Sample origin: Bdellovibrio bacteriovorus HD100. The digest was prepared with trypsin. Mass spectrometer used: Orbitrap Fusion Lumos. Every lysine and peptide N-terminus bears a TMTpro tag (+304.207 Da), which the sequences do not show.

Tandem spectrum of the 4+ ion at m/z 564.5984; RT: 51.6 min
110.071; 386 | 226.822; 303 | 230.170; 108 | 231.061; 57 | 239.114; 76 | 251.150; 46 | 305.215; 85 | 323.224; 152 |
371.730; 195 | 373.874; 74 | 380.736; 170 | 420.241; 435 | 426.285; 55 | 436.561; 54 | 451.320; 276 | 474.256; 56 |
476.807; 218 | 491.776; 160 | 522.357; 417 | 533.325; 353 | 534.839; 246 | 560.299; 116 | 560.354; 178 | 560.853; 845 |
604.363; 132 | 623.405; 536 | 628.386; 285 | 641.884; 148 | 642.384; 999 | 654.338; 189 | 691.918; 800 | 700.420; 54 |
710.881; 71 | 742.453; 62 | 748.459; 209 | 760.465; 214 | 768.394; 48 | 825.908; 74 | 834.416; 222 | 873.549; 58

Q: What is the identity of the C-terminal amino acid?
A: It is lysine (K).

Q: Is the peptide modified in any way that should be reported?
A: None.

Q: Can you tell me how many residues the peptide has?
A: Peptide length = 12 residues.

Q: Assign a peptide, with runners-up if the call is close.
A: KNTPAYVIHTAK [firm, 99%]

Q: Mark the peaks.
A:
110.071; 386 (Imm-H) | 226.822; 303 (?) | 230.170; 108 (?) | 231.061; 57 (?) | 239.114; 76 (int HT) | 251.150; 46 (int IH) | 305.215; 85 (cleaved tag) | 323.224; 152 (?) |
371.730; 195 (y4-H2O++) | 373.874; 74 (?) | 380.736; 170 (y4++) | 420.241; 435 (?) | 426.285; 55 (b2++) | 436.561; 54 (?) | 451.320; 276 (y1+) | 474.256; 56 (?) |
476.807; 218 (b3++) | 491.776; 160 (?) | 522.357; 417 (y2+) | 533.325; 353 (?) | 534.839; 246 (?) | 560.299; 116 (?) | 560.354; 178 (?) | 560.853; 845 (b5++) |
604.363; 132 (?) | 623.405; 536 (y3+) | 628.386; 285 (?) | 641.884; 148 (?) | 642.384; 999 (b6++) | 654.338; 189 (?) | 691.918; 800 (b7++) | 700.420; 54 (?) |
710.881; 71 (?) | 742.453; 62 (y4-H2O+) | 748.459; 209 (b8++) | 760.465; 214 (y4+) | 768.394; 48 (?) | 825.908; 74 (?) | 834.416; 222 (?) | 873.549; 58 (y5+)

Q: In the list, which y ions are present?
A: y1, y2, y3, y4 and y5.

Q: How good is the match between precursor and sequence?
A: Using the theoretical m/z of 564.5978, one obtains an error of +1.1 ppm.

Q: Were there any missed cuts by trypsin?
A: Cleavage did not occur after K1; the total is 1.